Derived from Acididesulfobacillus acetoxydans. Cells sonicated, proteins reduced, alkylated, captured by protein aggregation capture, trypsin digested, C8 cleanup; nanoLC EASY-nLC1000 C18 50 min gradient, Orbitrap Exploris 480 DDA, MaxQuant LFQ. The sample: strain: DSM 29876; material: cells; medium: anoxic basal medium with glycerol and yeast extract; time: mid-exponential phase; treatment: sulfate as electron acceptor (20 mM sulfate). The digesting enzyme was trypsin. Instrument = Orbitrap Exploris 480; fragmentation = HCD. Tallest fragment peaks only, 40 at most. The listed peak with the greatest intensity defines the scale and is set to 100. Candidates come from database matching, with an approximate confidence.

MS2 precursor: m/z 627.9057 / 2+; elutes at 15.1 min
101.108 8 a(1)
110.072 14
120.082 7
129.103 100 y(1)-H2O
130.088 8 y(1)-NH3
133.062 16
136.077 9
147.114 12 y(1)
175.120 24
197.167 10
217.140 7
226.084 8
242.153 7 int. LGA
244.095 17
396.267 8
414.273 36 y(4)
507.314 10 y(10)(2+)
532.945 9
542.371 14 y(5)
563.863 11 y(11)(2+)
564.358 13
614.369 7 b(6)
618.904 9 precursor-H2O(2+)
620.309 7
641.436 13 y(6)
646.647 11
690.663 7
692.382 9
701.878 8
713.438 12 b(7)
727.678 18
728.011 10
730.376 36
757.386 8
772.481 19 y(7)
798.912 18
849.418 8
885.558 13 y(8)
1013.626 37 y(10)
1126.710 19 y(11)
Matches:
1) KLGALMVKPGLK (99%)
Matched intensity: 54%
Backbone bonds with an ion: 8 of 11
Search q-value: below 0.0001
Observed mass: 1253.797 Da
Residues the ladder does not order: G3-A4, P9-L11